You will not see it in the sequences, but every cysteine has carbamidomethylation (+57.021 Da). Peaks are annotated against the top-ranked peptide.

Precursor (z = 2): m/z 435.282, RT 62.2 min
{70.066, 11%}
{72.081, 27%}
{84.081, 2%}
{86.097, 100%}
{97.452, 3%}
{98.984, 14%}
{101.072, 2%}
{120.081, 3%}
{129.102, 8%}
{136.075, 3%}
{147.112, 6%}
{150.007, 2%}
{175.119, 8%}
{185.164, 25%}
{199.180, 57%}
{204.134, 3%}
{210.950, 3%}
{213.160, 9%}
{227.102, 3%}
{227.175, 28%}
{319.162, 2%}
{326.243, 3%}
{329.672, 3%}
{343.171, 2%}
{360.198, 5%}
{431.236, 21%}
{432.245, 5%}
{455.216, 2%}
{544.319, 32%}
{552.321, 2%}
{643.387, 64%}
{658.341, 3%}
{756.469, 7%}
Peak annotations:
72.081	immonium V
86.097	immonium L/I
101.072	immonium Q
175.119	y1
185.164	int(IV-CO)
199.180	a2
213.160	int(IV)
227.175	b2
326.243	b3
343.171	y3-NH3
360.198	y3
431.236	y4
544.319	y5
643.387	y6
756.469	y7
Candidate: IIVLAQGR
Probability: 0.99
Competing matches: none close
Modifications: none
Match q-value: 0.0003
From protein: Adenosylhomocysteinase (PBANKA_1235600, A0A509AME3)
Protein's organism: Plasmodium berghei
Neutral mass: 868.549 Da
Order taken from the database: Q6-G7

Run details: The protein sample was treated with trypsin for digestion. The data come from Q Exactive Plus.